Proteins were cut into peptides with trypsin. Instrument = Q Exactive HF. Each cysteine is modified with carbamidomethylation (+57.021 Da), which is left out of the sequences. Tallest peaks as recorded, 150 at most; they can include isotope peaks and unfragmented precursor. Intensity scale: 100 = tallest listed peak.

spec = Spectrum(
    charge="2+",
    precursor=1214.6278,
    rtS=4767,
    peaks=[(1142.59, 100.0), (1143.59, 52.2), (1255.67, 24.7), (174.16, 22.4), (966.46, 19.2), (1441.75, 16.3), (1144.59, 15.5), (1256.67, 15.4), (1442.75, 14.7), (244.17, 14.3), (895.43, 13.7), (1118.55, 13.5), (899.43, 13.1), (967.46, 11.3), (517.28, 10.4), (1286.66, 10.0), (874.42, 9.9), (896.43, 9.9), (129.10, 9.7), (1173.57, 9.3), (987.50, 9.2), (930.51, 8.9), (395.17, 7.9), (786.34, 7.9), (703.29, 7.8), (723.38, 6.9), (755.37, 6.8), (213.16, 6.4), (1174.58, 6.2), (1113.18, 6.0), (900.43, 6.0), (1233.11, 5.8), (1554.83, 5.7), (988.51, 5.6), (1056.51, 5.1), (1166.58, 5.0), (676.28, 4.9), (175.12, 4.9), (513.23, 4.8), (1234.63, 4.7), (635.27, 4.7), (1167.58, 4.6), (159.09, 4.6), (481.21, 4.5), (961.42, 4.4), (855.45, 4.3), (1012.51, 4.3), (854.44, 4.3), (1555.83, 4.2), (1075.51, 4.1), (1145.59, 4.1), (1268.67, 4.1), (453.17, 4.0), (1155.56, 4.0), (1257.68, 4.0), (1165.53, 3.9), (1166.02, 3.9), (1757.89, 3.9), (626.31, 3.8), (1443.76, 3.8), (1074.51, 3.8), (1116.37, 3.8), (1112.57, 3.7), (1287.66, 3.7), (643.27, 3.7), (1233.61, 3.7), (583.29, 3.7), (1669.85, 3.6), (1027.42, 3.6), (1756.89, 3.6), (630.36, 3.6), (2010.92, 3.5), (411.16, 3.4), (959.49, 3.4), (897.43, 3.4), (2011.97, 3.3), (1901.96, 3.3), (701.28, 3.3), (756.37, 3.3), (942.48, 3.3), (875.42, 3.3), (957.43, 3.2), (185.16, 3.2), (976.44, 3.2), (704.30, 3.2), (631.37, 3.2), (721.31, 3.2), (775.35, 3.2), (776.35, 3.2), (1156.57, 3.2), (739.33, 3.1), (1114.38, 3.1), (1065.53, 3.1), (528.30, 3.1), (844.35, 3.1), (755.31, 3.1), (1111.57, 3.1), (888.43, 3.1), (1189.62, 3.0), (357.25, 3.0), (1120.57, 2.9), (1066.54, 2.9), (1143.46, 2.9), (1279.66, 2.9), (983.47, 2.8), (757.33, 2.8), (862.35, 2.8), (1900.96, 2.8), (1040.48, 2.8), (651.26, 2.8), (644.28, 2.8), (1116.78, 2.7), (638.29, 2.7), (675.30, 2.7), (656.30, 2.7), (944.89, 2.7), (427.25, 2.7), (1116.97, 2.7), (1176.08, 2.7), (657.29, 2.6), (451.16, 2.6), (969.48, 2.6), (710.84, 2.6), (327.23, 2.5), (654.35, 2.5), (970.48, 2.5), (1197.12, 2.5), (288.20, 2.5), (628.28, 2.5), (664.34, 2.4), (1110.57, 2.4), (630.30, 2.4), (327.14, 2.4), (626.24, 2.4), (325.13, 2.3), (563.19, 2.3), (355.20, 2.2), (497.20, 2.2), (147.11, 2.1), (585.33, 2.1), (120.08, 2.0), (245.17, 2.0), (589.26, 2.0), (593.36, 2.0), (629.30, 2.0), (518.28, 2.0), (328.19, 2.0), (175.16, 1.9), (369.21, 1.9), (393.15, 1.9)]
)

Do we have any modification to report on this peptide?
None.

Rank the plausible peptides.
- VIVDTGSSDLWIPDSNVICIPK: 0.99

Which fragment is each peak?
147.11,y1
244.17,y2
357.25,y3
517.28,y4
630.36,y5
930.51,y8
1142.59,y10
1255.67,y11
1441.75,y12
1554.83,y13
1669.85,y14
1756.89,y15
1900.96,y17
213.16,b2
427.25,b4
528.30,b5
585.33,b6
874.42,b9
987.50,b10
1173.57,b11
1286.66,b12
129.10,y1-18
654.35,b7-18
969.48,b10-18
1155.56,b11-18
1268.67,b12-18
185.16,a2
1145.59,a11
328.19,int(IVD)
513.23,int(PDSNV)
626.31,int(PDSNVI)
159.09,W immonium
245.17,y2+i
518.28,y4+i
875.42,b9+i
970.48,b10-18+i
988.51,b10+i
1143.59,y10+i
1144.59,y10+2i
1156.57,b11-18+i
1174.58,b11+i
1256.67,y11+i
1257.68,y11+2i
1287.66,b12+i
1442.75,y12+i
1443.76,y12+2i
1555.83,y13+i
1757.89,y15+i
1901.96,y17+i

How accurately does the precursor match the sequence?
The calculated value is m/z 1214.6251, and the resulting error is +2.3 ppm.

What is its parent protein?
Secreted aspartic protease 5 (SAP5, P43094), residues 105 to 126.

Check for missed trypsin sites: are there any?
No, none.

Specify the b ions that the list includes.
b2, b4, b5, b6, b9, b10, b11 and b12.